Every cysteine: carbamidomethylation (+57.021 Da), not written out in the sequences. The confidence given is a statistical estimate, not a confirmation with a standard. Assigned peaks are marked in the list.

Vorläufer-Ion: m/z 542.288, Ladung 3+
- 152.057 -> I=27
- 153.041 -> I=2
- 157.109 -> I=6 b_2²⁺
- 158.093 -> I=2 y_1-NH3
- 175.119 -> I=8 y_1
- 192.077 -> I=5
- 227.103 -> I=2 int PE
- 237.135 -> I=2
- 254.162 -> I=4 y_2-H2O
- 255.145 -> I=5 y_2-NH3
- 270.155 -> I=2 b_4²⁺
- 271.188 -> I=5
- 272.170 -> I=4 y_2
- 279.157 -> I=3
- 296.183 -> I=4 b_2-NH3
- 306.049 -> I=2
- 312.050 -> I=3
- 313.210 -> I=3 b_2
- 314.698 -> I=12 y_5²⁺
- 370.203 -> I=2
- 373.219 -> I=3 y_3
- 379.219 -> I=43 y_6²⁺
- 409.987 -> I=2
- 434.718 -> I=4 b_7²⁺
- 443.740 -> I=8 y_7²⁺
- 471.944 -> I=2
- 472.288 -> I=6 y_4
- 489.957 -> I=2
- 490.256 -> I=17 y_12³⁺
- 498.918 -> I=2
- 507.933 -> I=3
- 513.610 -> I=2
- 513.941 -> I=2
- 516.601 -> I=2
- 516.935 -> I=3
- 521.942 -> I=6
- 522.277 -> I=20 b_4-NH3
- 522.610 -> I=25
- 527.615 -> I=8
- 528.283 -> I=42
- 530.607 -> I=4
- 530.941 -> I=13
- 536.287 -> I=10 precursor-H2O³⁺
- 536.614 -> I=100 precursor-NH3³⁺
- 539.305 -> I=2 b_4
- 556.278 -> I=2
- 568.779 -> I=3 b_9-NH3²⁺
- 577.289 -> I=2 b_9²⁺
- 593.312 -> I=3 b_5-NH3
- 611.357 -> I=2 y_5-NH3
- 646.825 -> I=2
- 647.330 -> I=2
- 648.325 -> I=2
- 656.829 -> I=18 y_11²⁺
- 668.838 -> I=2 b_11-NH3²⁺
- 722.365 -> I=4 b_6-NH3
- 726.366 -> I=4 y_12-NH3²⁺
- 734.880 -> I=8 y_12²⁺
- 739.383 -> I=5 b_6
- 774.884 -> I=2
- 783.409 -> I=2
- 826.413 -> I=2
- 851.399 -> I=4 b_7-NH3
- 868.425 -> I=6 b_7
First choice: RRPEAEEERVTPR [99%]
Molecular formula: C66H113N25O23 | Explained intensity: 64% | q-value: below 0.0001 | From protein: Carboxyl-terminal protease family protein (SPO3812, Q5LLV9) | Protein positions: 370-382 | Protein's organism: Ruegeria pomeroyi | Order not shown by the fragments: P3-E4, A5-E6

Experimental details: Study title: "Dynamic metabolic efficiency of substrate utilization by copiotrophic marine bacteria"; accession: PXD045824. The study's record names Alteromonas macleodii and Ruegeria pomeroyi DSS-3. The sample: strain: DSS-3; material: cells; medium: glucose + acetate. Cleavage enzyme: trypsin. Mass spectrometer used: Orbitrap Fusion.